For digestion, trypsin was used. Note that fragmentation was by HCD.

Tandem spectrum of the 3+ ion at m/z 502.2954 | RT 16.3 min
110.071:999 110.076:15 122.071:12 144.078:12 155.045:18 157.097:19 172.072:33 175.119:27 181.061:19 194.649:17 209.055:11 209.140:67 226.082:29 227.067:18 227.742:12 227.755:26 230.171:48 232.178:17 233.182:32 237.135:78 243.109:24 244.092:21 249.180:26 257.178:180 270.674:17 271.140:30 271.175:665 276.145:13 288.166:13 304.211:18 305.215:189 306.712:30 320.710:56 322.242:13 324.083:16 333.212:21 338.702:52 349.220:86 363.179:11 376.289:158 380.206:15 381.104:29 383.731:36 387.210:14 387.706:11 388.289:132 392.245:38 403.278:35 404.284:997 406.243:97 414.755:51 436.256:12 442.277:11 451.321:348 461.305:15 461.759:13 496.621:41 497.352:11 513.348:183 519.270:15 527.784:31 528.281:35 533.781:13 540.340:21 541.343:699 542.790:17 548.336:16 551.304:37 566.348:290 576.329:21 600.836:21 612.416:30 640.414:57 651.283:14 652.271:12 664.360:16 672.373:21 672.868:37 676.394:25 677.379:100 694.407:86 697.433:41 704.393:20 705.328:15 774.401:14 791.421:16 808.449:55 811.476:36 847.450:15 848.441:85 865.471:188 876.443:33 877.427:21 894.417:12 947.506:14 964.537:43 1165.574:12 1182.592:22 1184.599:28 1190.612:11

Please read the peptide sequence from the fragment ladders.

At charge 3+, a precursor m/z of 502.2954 gives a neutral mass of 1503.864 Da.

y series, read from the C-terminus, starting from water plus a proton (19.018):
y1 451.321: +432.303 = K(+304.21)
y2 566.348: +115.027 = D
y3 694.407: +128.059 = Q
y4 808.449: +114.042 = N
y5 865.471: +57.022 = G
y6 964.537: +99.066 = V
From the last y ion to the whole peptide (MH+): 540.33 = maybe H + V, after taking off the terminal +304.21; order not shown

We read the b series from the N-terminus, starting from a proton (1.007):
b1 404.284: +403.277 = V with the terminal +304.21
b2 541.343: +137.059 = H
b3 640.414: +99.071 = V
b4 697.433: +57.019 = G
b5 811.476: +114.043 = N
Mass difference, last b ion to MH+ minus H2O: 675.39 = an unread stretch

Record: peptide [+304.2071]-VHVGNQDK[+304.2071], matched; mass 1503.865 Da, calculated.

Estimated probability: 99%
Fragment annotation:
- y1, 451.32
- y2, 566.35
- y3, 694.41
- y4, 808.45
- y5, 865.47
- y6, 964.54
- y7(2+), 551.30
- b1, 404.28
- b2, 541.34
- b2(2+), 271.18
- b3, 640.41
- b3(2+), 320.71
- b4, 697.43
- b4(2+), 349.22
- b5, 811.48
- b5(2+), 406.24
- b7(2+), 527.78
- y2-H2O, 548.34
- y3-H2O, 676.39
- y3-NH3, 677.38
- y3-H2O(2+), 338.70
- y4-NH3, 791.42
- y5-NH3, 848.44
- y6-NH3, 947.51
- y7-NH3(2+), 542.79
- b6-NH3(2+), 461.76
- b7-NH3(2+), 519.27
- a1, 376.29
- a2, 513.35
- a3, 612.42
- prec-NH3(3+), 496.62
- internal GN-CO, 144.08
- internal VG, 157.10
- internal GN, 172.07
- internal HV-CO, 209.14
- internal HV, 237.14
- internal NQ, 243.11
- internal QD, 244.09
- internal VGN, 271.14
- imm. H, 110.07
- cleaved tag, 305.22
- b7(2+)+i, 528.28